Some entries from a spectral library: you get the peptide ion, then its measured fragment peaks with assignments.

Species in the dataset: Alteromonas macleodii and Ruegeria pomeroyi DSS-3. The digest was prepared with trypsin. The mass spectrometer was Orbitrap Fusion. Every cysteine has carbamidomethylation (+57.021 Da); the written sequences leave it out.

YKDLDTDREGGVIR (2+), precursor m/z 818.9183
152.057 15
169.097 6
175.119 65 y(1)
204.134 18
214.155 6
219.149 14
225.123 6
228.134 6
237.123 13
242.150 15
247.144 21
271.176 6 y(2)-NH3
282.181 6
292.165 12 b(2)
315.166 21
333.177 30
353.179 7
354.165 7
371.192 14
375.202 100
391.186 8
393.732 32 y(7)^2
407.192 13 b(3)
429.249 5
446.261 39
460.291 6
488.288 24
501.315 20 y(5)
501.770 67 y(9)^2
538.249 15
556.312 12
557.293 20
558.289 6
559.285 5 y(10)^2
574.318 31
615.825 77 y(11)^2
630.353 10 y(6)
635.302 9 b(5)
665.328 6
669.286 7
673.326 16
673.836 13
769.434 9 y(7)-NH3
786.457 17 y(7)
789.403 7
796.911 6
797.411 9
801.407 13
809.913 15 prec-H2O^2
810.411 45 prec-NH3^2
851.376 11 b(7)
985.497 8 y(9)-NH3
1003.536 5
1057.534 5
1100.525 9 y(10)-NH3
1101.546 6
1136.525 6 b(9)
1285.635 5
1310.539 5
1328.643 16 y(12)-NH3
1434.740 9
1435.734 10
1462.722 11 b(13)
1463.720 19 b(13) 13C
Assignment confidence: very high